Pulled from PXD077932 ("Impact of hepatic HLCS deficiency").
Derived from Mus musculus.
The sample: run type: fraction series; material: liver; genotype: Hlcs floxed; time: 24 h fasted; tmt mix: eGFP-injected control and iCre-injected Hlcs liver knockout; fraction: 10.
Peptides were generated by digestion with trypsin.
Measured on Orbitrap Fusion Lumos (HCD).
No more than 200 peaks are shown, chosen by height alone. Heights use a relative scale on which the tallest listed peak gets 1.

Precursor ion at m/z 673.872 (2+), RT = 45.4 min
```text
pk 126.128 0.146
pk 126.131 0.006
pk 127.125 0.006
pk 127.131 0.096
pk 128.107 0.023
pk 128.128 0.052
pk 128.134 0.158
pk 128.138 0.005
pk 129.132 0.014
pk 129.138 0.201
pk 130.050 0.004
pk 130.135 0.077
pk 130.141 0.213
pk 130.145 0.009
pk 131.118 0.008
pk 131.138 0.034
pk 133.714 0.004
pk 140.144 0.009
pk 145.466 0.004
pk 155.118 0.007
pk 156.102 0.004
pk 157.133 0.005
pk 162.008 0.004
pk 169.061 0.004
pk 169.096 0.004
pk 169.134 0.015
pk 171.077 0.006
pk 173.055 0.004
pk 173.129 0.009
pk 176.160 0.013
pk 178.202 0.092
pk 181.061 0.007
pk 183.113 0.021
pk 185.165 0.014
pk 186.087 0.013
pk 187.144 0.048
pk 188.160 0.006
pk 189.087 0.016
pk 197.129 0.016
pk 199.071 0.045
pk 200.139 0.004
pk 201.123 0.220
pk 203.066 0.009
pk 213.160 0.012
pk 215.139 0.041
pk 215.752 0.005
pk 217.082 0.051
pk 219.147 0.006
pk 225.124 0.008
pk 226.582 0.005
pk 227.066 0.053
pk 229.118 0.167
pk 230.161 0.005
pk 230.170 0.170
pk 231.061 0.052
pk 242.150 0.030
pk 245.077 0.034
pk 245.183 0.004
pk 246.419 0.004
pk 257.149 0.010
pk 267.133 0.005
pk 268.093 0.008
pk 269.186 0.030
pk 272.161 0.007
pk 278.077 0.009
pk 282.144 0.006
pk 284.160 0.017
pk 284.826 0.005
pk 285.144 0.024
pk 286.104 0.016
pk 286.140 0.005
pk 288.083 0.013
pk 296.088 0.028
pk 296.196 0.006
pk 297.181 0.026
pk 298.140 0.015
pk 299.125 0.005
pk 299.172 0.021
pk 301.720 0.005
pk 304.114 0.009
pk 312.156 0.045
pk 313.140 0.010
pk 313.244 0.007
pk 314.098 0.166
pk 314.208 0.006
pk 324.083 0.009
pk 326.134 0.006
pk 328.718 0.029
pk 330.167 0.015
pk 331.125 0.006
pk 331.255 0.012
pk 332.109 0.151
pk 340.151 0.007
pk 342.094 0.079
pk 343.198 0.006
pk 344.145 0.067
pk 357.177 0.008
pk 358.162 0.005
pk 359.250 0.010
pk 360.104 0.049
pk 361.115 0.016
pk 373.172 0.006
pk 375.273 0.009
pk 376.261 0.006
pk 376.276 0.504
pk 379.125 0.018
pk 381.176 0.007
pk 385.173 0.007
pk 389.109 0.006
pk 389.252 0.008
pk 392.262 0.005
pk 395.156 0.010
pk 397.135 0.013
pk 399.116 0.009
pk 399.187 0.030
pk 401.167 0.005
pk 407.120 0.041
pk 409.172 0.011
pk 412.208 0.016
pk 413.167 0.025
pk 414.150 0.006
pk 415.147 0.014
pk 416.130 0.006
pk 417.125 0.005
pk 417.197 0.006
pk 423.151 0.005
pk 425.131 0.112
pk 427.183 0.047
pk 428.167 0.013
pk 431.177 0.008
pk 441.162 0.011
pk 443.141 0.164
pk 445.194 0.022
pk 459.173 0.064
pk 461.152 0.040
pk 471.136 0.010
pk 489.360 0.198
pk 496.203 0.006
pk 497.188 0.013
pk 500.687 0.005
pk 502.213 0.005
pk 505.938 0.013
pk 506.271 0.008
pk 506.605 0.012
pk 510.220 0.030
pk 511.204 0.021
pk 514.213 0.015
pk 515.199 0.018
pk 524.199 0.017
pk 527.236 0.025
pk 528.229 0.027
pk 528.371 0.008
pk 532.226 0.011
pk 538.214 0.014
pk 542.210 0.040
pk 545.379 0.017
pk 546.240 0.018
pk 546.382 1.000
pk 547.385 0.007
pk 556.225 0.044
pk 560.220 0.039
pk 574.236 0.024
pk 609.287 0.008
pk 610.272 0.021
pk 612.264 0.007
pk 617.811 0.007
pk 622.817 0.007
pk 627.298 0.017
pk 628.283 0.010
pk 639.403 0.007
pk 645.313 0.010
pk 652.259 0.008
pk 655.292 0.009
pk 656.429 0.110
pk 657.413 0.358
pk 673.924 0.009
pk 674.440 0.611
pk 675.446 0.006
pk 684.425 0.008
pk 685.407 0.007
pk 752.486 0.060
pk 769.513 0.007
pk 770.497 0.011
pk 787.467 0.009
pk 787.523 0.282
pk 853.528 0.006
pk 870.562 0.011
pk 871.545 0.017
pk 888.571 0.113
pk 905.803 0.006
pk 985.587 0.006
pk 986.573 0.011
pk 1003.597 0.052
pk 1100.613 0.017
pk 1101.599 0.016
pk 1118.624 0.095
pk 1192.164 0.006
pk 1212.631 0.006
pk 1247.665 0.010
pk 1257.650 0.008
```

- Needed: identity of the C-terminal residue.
  Lysine, written K.

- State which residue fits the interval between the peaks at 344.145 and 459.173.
  gap=115.028; residue=aspartate (D); residue mass=115.027

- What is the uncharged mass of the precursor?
  M = (m/z − 1.00728) × 2 = 1345.729 Da.

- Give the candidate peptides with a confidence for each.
  VEDDTLQGLK[TMT6plex]
ID confidence: 0.99

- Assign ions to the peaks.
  {"126.128": "reporter", "126.131": "reporter", "127.125": "reporter", "127.131": "reporter", "128.128": "reporter", "128.134": "reporter", "128.138": "reporter", "129.132": "reporter", "129.138": "reporter", "130.135": "reporter", "130.141": "reporter", "130.145": "reporter", "131.138": "reporter", "186.087": "internal QG", "187.144": "internal TL-CO", "189.087": "internal DT-CO", "197.129": "internal TL-H2O", "199.071": "internal DT-H2O", "201.123": "a_2", "203.066": "internal DD-CO", "215.139": "internal TL", "217.082": "internal DT", "227.066": "internal ED-H2O", "229.118": "b_2", "230.170": "tag ion", "231.061": "internal DD", "242.150": "internal LQ", "245.077": "internal ED", "299.172": "internal LQG", "312.156": "internal DTL-H2O", "314.098": "internal DDT-H2O", "326.134": "b_3-H2O", "330.167": "internal DTL", "332.109": "internal DDT", "342.094": "internal EDD-H2O", "343.198": "internal TLQ", "344.145": "b_3", "359.250": "y_1-NH3", "360.104": "internal EDD", "376.276": "y_1", "431.177": "a_4", "441.162": "b_4-H2O", "445.194": "internal DDTL", "459.173": "b_4", "461.152": "internal EDDT", "489.360": "y_2", "528.371": "y_3-H2O", "532.226": "a_5", "542.210": "b_5-H2O", "546.382": "y_3", "547.385": "y_3 isotope", "560.220": "b_5", "655.292": "b_6-H2O", "656.429": "y_4-H2O", "657.413": "y_4-NH3", "770.497": "y_5-NH3", "787.523": "y_5", "870.562": "y_6-H2O", "871.545": "y_6-NH3", "888.571": "y_6", "985.587": "y_7-H2O", "986.573": "y_7-NH3", "1003.597": "y_7", "1100.613": "y_8-H2O", "1101.599": "y_8-NH3", "1118.624": "y_8", "1247.665": "y_9"}

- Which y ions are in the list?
  y1, y2, y3, y5, y6, y7, y8 and y9.

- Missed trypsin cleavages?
  Zero.

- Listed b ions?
  b2, b3, b4 and b5.

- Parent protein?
  Very long-chain specific acyl-CoA dehydrogenase, mitochondrial (Acadvl, P50544), residues 129 to 138.